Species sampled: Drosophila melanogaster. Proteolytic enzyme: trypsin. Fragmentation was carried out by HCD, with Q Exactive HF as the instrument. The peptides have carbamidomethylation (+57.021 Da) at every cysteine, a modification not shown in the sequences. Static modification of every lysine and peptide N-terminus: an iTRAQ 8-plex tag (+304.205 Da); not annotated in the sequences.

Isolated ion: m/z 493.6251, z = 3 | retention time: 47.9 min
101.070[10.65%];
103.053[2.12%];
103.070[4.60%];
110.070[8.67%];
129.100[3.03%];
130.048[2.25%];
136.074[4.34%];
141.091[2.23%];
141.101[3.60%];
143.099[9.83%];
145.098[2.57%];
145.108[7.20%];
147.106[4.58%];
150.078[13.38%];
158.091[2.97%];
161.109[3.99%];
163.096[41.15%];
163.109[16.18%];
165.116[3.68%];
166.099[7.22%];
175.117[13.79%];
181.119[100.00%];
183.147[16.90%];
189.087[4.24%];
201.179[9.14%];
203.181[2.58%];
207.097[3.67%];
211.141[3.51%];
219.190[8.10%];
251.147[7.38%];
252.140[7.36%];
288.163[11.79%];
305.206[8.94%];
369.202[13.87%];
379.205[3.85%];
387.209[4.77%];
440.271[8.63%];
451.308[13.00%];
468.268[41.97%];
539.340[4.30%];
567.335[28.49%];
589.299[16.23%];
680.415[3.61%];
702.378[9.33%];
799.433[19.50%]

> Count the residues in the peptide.
10 amino acid residues.

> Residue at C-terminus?
Arginine (R).

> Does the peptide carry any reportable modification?
No, none to report.

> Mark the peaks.
175.12  y1+ +R
589.30  y5+
702.38  y6+ +L
799.43  y7+ +P
468.27  b1+ +Y
567.34  b2+ +V
680.42  b3+ +L
158.09  y1-NH3+
440.27  a1+
539.34  a2+
101.07  immonium Q
136.07  immonium Y
305.21  cleaved tag

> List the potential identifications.
YVLPLGTQQR
Probability correct: 0.99

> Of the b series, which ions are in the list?
b1, b2 and b3.

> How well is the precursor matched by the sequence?
Calculation gives m/z 493.6259, hence an error of -1.7 ppm.

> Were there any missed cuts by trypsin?
The peptide contains none.

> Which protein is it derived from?
Heat shock protein 26 (Hsp26, P02517), residues 33 to 42.